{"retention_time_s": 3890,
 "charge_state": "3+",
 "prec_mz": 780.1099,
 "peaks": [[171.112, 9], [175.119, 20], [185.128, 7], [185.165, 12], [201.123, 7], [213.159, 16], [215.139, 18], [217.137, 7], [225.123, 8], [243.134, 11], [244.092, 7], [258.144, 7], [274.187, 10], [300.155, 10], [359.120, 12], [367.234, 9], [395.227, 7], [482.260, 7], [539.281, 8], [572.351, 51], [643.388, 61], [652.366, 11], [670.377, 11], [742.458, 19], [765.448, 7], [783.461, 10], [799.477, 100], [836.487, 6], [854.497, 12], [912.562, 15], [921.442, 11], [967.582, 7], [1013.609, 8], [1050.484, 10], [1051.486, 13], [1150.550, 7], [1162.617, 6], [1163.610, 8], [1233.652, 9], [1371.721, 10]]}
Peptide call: ELGLSGLIAIGGEDTLGVAGQLVR (confidence 90%)
PTMs: none; Molecular formula: C102H176N28O34; Calculated mass: 2337.2904 Da; Precursor error: +7.5 ppm; Backbone bonds with an ion: 14 of 23; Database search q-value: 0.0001; Protein match: 6-phosphofructokinase 1 (Phosphofructokinase 1)(Phosphohexokinase 1) (ATP-PFK) (COPRO5265_0860, B5Y8V1); Residues: 94-117; Precursor neutral mass: 2337.308 Da; Order taken from the database: E1-L2, L4-L7, G11-D14, G20-L22
Peak identities:
175.119 y1 +R
274.187 y2 +V
572.351 y5 +GQL
643.388 y6 +A
742.458 y7 +V
799.477 y8 +G
912.562 y9 +L
1013.609 y10 +T
1371.721 y14
243.134 b2 +EL
300.155 b3 +G
670.377 b7
783.461 b8 +I
854.497 b9 +A
967.582 b10 +I
225.123 b2-H2O
395.227 b4-H2O
482.260 b5-H2O
539.281 b6-H2O
652.366 b7-H2O
765.448 b8-H2O
836.487 b9-H2O
215.139 a2
171.112 int(LG)
185.128 int(IA)
185.165 int(LV-CO)
201.123 int(LS)
213.159 int(LV)
244.092 int(GGE)
258.144 int(GLS)
359.120 int(GGED)

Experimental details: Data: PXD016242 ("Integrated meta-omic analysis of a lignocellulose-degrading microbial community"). Conditions of this sample: organism: SEM1b microbial consortium (Ruminiclostridium thermocellum, Coprothermobacter proteolyticus, Methanothermobacter thermautotrophicus and others); material: cells from culture; medium: spruce cellulose medium; time: 13 h. Protein cleavage by trypsin. Instrument = Q Exactive; fragmentation = HCD.